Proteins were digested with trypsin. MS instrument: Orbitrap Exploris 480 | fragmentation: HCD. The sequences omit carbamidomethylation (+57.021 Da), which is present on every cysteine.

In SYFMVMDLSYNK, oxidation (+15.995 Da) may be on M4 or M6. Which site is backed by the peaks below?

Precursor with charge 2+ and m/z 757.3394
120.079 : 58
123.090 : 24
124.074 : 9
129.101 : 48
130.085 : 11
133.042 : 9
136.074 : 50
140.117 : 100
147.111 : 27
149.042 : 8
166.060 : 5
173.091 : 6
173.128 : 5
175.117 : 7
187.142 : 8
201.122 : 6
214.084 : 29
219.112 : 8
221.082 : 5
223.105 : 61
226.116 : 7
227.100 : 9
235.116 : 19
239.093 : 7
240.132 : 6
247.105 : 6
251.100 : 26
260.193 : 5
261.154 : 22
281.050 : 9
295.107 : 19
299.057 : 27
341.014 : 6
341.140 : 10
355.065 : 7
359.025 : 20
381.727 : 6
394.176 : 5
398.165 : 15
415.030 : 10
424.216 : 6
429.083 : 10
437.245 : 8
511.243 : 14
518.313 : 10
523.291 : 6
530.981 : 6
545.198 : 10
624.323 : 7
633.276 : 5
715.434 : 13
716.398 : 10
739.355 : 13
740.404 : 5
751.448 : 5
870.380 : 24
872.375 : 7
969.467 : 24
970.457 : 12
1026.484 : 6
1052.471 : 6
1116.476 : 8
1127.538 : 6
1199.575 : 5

Modification at M4 explains b_4 at 545.198, y_7 at 870.380 and y_8 at 969.467; modification at M6 does not. So it is M4: SYFM[Oxidation]VMDLSYNK.

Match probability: 99%
Peak labels: 147.111: y_1; 261.154: y_2; 424.216: y_3; 511.243: y_4; 624.323: y_5; 739.355: y_6; 870.380: y_7; 969.467: y_8; 1116.476: y_9; 251.100: b_2; 398.165: b_3; 545.198: b_4; 129.101: y_1-18; 130.085: y_1-17; 223.105: a_2; 394.176: int(FM[Oxidation]V); 120.079: imm(F); 136.074: imm(Y)